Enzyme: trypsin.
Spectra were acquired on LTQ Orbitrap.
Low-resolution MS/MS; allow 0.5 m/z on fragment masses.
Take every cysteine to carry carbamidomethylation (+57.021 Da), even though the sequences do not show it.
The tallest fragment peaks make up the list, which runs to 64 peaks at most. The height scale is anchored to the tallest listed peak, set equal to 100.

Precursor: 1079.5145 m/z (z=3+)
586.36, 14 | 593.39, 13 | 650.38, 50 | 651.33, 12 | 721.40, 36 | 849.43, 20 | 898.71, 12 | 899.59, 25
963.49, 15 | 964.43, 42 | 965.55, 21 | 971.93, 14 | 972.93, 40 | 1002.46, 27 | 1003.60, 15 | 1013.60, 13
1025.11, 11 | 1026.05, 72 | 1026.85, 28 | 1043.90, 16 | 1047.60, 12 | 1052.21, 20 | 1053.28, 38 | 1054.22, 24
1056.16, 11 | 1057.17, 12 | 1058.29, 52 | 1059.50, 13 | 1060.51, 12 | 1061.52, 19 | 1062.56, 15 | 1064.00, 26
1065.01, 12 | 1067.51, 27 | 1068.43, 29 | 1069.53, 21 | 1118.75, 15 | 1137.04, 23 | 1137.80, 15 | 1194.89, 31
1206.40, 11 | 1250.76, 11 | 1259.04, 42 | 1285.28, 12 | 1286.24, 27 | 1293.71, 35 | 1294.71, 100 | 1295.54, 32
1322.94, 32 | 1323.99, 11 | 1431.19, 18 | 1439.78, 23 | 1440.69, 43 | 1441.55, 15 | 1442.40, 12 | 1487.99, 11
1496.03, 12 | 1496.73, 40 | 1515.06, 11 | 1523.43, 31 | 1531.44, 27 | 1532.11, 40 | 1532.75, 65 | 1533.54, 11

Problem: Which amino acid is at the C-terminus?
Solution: Arginine, symbol R.

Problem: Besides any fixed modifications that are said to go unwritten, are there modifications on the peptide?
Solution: Yes: oxidation on M13 and oxidation on M25.

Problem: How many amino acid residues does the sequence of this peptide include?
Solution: Residues: 28.

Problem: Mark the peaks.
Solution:
- y_5, 593.39
- y_6, 650.38
- y_6 isotope, 651.33
- y_7, 721.40
- y_8, 849.43
- y_9, 964.43
- y_9 isotope, 965.55
- y_17^2, 971.93
- b_16^2, 972.93
- b_9, 1002.46
- b_9 isotope, 1003.60
- y_18^2, 1053.28
- b_19^2, 1137.04
- b_20^2, 1194.89
- b_21^2, 1259.04
- b_22-18^2, 1285.28
- y_12, 1293.71
- b_11, 1294.71
- b_11 isotope, 1295.54
- b_23^2, 1322.94
- b_25^2, 1439.78
- y_13, 1440.69
- y_13 isotope, 1441.55
- b_27^2, 1532.11

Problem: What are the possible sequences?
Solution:
  IVEEANKAFEYNM(+15.99)QIFSELDQAGSM(+15.99)LAR (prob. 0.99)

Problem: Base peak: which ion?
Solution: For m/z 1294.71, the assignment is b_11: the first 11 residues (IVEEANKAFEY), charge 1+.

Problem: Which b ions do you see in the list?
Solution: b9, b11, b16, b19, b20, b21, b23, b25 and b27.

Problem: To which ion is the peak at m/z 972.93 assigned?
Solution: The peak at m/z 972.93 is b_16^2: the first 16 residues (IVEEANKAFEYNMQIF), charge 2+.